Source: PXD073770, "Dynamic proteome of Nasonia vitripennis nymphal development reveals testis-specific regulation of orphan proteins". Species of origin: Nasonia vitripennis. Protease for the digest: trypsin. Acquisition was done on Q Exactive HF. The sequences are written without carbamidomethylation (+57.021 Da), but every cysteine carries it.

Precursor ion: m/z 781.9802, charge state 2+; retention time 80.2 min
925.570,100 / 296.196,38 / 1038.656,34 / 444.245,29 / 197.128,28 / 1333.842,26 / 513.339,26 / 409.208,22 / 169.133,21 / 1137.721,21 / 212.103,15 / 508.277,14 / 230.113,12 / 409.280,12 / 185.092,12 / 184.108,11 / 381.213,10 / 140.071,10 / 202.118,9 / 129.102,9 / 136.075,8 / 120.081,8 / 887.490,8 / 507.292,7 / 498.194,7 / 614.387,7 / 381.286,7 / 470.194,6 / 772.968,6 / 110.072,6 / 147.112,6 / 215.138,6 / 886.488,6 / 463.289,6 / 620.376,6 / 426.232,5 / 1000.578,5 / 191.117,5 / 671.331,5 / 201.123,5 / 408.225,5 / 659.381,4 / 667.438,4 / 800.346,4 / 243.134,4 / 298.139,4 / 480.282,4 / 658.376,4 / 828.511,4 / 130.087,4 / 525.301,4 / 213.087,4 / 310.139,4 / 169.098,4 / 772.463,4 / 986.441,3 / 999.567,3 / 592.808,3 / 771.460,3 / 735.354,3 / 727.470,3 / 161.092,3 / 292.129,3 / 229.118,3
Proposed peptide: QTPVVLPTLTPVGLK [0.99]
Modified residues: none | Theoretical neutral mass: 1561.9443 Da | Intensity explained: 69%
Ions assigned:
* 129.102 = y1-H2O
* 130.087 = y1-NH3
* 147.112 = y1
* 169.133 = int PV-CO
* 197.128 = int PV
* 202.118 = a2
* 212.103 = b2-H2O
* 213.087 = b2-NH3
* 215.138 = int TL
* 230.113 = b2
* 296.196 = int PVV
* 310.139 = b3-NH3
* 408.225 = b4-H2O
* 409.208 = b4-NH3
* 409.280 = int PVVL
* 426.232 = b4
* 463.289 = y9^2
* 507.292 = b5-H2O
* 508.277 = b5-NH3
* 513.339 = y5
* 525.301 = b5
* 614.387 = y6
* 620.376 = b6-H2O
* 727.470 = y7
* 772.968 = parent-H2O^2
* 828.511 = y8
* 925.570 = y9
* 1038.656 = y10
* 1137.721 = y11
* 1333.842 = y13
Probable second peptide in the scan: TSDGHPFKDILEIDLTLPAEK, charge 3, m/z 780.41; its peaks: y4 444.245, b5 498.194, y6 658.376, y7 771.460, y8 886.488, y9 999.567